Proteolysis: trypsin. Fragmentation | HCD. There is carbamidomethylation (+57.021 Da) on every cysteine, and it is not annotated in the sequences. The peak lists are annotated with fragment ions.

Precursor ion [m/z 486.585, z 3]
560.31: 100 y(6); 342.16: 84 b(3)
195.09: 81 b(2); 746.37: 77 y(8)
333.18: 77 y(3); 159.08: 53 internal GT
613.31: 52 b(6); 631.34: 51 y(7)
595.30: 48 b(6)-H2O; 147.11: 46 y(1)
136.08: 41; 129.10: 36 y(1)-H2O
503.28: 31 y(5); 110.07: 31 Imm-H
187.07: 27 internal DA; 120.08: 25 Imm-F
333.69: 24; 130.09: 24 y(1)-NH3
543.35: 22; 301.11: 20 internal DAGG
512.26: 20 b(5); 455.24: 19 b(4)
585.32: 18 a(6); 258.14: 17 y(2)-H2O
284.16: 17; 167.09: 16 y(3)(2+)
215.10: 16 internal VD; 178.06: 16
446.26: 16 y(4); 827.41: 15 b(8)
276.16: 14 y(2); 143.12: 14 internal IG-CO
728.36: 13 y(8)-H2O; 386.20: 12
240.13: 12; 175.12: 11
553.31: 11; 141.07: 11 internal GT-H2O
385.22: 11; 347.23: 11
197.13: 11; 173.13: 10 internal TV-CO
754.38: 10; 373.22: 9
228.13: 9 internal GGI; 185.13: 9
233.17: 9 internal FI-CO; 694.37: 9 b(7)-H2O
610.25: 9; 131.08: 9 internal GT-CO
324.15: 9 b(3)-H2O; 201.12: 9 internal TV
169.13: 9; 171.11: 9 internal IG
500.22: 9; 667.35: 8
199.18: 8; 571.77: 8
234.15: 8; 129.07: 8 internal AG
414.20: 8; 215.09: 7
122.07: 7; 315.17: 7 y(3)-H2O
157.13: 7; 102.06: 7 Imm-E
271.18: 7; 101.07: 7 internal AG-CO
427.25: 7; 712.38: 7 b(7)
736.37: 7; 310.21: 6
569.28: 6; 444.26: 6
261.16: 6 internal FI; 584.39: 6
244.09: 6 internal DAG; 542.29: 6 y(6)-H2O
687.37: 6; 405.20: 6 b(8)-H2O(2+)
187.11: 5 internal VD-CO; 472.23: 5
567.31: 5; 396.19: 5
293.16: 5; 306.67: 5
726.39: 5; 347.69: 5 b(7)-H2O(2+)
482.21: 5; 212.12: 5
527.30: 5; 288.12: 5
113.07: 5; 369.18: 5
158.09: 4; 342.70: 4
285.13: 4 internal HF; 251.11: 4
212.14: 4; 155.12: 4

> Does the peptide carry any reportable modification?
None.

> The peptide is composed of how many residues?
Peptide length = 15 residues.

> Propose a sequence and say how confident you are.
#1 GHFIGTVDAGGIGEK | confident

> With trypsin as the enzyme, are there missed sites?
Zero.